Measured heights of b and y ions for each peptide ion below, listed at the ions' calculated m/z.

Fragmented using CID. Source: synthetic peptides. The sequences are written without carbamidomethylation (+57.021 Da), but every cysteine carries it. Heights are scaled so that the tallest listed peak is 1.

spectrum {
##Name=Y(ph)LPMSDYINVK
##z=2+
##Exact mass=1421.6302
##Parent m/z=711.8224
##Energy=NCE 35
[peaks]
357.121 0.060 b2
360.224 0.030 y3
454.174 0.020 b3
473.308 0.020 y4
533.766 1.000 y9++
585.214 0.050 b4
590.308 0.040 y10++
636.372 0.040 y5
672.246 0.040 b5
751.398 0.040 y6
787.273 0.010 b6
838.430 0.150 y7
950.337 0.020 b7
969.471 0.030 y8
1063.421 0.050 b8
1066.524 0.450 y9
1177.464 0.010 b9
1276.532 0.070 b10
}

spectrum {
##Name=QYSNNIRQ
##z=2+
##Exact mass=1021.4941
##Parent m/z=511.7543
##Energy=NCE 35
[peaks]
292.129 0.083 b2
303.178 1.000 y2
366.193 0.167 y6++
416.262 0.333 y3
447.725 0.167 y7++
530.305 0.250 y4
644.347 0.083 y5
731.379 0.417 y6
876.432 0.083 b7
}

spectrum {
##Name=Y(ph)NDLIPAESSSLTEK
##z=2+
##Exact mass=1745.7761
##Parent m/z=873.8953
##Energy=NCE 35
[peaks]
358.080 0.040 b2
473.107 0.060 b3
577.319 0.020 y5
586.191 0.140 b4
637.846 0.020 y12++
664.351 0.030 y6
699.275 0.350 b5
751.383 0.040 y7
752.380 0.020 y14++
796.328 0.020 b6
996.407 0.010 b8
1048.516 1.000 y10
1083.439 0.010 b9
1161.600 0.060 y11
1170.471 0.010 b10
1274.684 0.010 y12
1370.588 0.010 b12
1503.754 0.010 y14
1600.678 0.010 b14
}

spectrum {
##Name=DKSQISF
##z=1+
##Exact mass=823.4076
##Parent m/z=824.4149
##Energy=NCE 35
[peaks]
244.129 0.030 b2
253.118 0.020 y2
331.161 0.060 b3
366.202 0.040 y3
459.220 0.130 b4
494.261 0.060 y4
572.304 1.000 b5
581.293 0.090 y5
659.336 0.530 b6
709.388 0.210 y6
}

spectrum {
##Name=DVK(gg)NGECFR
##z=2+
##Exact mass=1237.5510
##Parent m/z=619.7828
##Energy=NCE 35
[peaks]
215.103 0.010 b2
322.187 0.060 y2
457.241 0.310 b3
482.218 0.150 y3
512.735 1.000 y7++
562.269 0.400 y8++
571.283 0.050 b4
611.261 0.320 y4
668.282 0.280 y5
757.348 0.030 b6
782.325 0.520 y6
917.378 0.020 b7
1024.463 0.070 y7
1064.447 0.030 b8
}